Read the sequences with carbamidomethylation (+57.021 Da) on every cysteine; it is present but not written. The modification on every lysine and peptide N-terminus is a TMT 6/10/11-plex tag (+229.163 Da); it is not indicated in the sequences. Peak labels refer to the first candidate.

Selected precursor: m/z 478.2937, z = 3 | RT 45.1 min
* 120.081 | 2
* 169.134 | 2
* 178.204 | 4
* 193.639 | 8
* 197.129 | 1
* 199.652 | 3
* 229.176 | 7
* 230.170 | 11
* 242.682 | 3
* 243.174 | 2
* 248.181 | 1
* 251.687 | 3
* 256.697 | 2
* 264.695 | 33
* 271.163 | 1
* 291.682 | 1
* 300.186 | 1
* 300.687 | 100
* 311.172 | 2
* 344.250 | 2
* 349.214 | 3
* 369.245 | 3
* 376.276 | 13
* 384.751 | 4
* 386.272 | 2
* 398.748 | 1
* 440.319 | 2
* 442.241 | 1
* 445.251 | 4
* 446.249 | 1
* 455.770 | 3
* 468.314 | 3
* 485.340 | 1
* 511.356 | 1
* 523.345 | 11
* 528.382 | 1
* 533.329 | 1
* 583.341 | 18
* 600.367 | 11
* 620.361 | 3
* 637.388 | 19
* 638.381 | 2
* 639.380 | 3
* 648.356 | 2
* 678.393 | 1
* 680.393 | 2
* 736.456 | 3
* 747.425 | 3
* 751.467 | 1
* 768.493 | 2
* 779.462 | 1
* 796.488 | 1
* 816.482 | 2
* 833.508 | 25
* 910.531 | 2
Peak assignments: 376.276 y1, 523.345 y2, 637.388 y3, 736.456 y4, 833.508 y5, 386.272 b1, 193.639 b1^2+, 485.340 b2, 243.174 b2^2+, 600.367 b3, 300.687 b3^2+, 349.214 b4^2+, 796.488 b5, 398.748 b5^2+, 910.531 b6, 455.770 b6^2+, 620.361 y3-NH3, 816.482 y5-NH3, 468.314 b2-NH3, 583.341 b3-NH3, 291.682 b3-H2O^2+, 680.393 b4-NH3, 779.462 b5-NH3, 768.493 a5, 169.134 internal PV-CO, 197.129 internal PV, 311.172 internal PVN, 120.081 imm(F), 230.170 whole tag
Candidate sequences:
#1 RVDPVNFK, probability 99%
PTMs: only the fixed ones
Calculated monoisotopic mass: 1431.8604 Da
Precursor error: -0.8 ppm
Matched intensity: 74%
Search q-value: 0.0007
Measured neutral mass: 1431.859 Da
Residues whose order the peaks leave open: none

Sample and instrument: The biological material was derived from Mus musculus. The sample: run type: fraction series; material: liver; genotype: Hlcs floxed; time: 24 h fasted; tmt mix: eGFP-injected control and iCre-injected Hlcs liver knockout; fraction: 8. The digest was prepared with trypsin. Instrument and fragmentation method: Orbitrap Fusion Lumos, HCD.